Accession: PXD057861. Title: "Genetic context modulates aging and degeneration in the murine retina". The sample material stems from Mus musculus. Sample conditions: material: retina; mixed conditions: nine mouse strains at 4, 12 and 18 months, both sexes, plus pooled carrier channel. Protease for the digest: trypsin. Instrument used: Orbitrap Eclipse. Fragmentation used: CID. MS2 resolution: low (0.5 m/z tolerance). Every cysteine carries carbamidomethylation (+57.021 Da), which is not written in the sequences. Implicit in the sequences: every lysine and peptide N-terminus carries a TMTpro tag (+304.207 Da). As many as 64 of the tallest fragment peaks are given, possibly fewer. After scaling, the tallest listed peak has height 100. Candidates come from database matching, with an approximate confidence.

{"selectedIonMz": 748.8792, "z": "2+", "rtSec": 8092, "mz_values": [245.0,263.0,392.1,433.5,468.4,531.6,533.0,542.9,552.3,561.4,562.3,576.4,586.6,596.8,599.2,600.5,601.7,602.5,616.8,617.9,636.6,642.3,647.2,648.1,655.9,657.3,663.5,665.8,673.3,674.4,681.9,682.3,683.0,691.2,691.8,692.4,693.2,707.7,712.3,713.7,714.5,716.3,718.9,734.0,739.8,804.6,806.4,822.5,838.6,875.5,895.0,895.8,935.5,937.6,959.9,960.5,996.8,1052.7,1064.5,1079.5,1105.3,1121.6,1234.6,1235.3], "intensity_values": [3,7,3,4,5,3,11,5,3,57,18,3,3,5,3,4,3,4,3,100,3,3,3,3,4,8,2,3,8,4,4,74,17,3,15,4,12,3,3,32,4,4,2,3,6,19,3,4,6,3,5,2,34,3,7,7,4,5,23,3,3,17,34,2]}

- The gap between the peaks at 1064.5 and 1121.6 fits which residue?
  The gap equals 57.1 and corresponds to glycine (G), which has a residue mass of 57.0.

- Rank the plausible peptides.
  SIADLMEGLED
Confidence in the match: firm
Lower-ranked matches: none close

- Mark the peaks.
  245.0  y2-H2O
263.0  y2
392.1  b1
576.4  b3
663.5  a4
673.3  b4-H2O
674.4  b4-H2O 13C
693.2  y6
804.6  b5
806.4  y7
935.5  b6
1064.5  b7
1121.6  b8
1234.6  b9

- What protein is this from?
  Chronophin (Pdxp, P60487), residues 282 to 292 (other genes whose proteins hold it: 1).

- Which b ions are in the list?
  b1, b3, b5, b6, b7, b8 and b9.

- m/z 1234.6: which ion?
  That peak, m/z 1234.6, is b9: the first 9 residues (SIADLMEGL), charge 1+.